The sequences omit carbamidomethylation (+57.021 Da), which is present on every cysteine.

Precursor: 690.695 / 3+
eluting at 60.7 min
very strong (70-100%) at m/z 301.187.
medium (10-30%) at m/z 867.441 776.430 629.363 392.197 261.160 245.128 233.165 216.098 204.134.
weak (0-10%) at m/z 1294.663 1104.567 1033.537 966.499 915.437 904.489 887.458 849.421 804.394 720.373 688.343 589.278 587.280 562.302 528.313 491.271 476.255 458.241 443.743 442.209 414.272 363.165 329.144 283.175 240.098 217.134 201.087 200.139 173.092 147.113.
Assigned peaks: 147.113: y1, 204.134: y2, 301.187: y3, 414.272: y4, 528.313: y5, 629.363: y6, 776.430: y7, 904.489: y8, 1033.537: y9, 1104.567: y10, 261.160: b2, 476.255: b4, 720.373: b6, 867.441: b7, 283.175: y3-18, 887.458: y8-17, 443.743: y8-18^2, 458.241: b4-18, 233.165: a2, 173.092: internal-AE-28, 201.087: internal-AE, 216.098: internal-SQ, 217.134: internal-PF-28, 245.128: internal-PF, 329.144: internal-AEQ, 363.165: internal-FTN, 392.197: internal-PFF, 562.302: internal-PFFVA
Candidate sequences: {"FLSQPFFVAEQFTNIPGK": 0.99}
Modified residues: none
Theoretical neutral mass: 2069.0622 Da
Share of listed intensity explained: 84%
Backbone bonds with an ion: 14 of 17
Species: Frankia alni
Residues whose order the peaks leave open: F1-L2, S3-Q4, P5-F6

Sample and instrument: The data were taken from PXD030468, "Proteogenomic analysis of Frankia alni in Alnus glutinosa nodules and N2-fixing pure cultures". The sample was taken from Frankia alni. Sample conditions: strain: ACN14a. Enzyme: trypsin. Data were collected on Q Exactive HF.